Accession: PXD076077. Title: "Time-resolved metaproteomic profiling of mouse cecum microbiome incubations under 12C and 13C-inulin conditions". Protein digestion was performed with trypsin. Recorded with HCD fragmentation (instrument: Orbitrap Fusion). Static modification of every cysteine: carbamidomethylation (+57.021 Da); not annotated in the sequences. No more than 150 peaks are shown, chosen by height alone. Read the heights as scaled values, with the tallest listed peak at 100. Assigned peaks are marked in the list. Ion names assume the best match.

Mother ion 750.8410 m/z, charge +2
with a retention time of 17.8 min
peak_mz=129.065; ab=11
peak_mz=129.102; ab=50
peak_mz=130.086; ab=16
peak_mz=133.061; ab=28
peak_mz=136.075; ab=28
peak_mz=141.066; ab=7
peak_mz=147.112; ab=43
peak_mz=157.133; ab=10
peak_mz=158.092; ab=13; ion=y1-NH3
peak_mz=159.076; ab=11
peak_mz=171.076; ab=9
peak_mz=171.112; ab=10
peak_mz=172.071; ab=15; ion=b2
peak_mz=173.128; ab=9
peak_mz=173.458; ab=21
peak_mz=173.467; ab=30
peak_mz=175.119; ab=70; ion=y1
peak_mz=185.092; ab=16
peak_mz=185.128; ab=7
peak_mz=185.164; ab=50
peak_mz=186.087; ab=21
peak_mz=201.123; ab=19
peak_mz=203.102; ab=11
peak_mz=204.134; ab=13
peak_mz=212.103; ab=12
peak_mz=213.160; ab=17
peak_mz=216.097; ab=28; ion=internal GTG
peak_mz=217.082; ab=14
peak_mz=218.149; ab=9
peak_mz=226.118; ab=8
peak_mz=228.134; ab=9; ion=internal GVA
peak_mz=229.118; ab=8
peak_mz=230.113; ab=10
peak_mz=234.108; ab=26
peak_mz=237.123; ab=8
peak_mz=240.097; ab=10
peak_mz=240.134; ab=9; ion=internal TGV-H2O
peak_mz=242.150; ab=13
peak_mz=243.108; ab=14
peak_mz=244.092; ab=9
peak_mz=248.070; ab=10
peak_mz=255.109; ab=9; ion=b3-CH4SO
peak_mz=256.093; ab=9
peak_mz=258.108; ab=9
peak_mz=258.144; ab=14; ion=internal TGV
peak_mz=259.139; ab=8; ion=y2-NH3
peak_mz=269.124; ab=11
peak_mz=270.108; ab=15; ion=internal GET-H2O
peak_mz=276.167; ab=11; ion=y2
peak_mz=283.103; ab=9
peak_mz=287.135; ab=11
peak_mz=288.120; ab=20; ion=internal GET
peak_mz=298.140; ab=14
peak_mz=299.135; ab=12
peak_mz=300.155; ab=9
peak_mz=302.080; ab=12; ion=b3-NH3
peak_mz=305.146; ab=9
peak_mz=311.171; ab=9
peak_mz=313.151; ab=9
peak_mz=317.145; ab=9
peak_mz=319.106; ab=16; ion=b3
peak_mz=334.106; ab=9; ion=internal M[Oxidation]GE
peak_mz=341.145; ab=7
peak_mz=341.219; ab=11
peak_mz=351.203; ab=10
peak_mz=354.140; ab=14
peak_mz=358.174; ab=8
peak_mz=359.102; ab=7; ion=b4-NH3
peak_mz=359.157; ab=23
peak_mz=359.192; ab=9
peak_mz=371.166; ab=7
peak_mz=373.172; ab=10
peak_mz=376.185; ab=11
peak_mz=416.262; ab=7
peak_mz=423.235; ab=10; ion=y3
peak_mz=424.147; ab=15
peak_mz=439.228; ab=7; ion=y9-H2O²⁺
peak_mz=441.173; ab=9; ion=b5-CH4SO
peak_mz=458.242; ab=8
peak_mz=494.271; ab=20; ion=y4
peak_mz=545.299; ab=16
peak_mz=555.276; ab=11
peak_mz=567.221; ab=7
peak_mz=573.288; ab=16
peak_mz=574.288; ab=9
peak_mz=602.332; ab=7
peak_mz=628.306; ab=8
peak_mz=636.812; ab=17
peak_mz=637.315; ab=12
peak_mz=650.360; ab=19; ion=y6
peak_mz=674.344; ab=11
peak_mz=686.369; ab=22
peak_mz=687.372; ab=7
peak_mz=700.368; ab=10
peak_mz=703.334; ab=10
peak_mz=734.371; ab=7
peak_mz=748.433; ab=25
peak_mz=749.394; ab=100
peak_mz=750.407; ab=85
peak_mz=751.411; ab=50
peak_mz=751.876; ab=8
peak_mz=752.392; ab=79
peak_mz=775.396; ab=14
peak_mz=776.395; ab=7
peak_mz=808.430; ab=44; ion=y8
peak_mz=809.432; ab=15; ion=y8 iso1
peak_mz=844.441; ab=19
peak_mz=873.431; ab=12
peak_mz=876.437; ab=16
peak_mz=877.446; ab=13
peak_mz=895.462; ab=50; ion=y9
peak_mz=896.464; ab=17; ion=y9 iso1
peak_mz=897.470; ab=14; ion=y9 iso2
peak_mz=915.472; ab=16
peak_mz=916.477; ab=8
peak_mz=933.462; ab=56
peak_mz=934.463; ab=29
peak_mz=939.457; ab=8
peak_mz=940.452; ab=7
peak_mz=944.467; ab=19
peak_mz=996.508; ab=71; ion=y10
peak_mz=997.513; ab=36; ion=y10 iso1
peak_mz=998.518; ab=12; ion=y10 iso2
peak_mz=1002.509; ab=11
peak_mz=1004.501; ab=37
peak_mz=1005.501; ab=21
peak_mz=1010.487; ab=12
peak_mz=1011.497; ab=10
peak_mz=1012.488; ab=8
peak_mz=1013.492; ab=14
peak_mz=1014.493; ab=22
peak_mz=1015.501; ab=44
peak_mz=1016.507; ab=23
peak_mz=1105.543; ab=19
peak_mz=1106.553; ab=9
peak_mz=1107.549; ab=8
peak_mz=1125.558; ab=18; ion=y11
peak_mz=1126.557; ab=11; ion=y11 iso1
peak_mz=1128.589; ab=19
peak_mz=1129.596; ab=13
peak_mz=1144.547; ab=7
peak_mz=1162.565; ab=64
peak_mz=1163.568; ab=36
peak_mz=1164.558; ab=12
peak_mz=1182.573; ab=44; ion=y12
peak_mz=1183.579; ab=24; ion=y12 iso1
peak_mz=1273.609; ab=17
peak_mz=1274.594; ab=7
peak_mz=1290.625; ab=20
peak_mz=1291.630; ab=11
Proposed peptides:
* GNM[Oxidation]GETSGTGVAFTR	0.99
Theoretical neutral mass: 1499.6675 Da | Backbone bonds with an ion: 11 of 14 | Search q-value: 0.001 | Peptide ends: one end was not made by the enzyme | Residues whose order the peaks leave open: G1-N2, G8-T9, G10-V11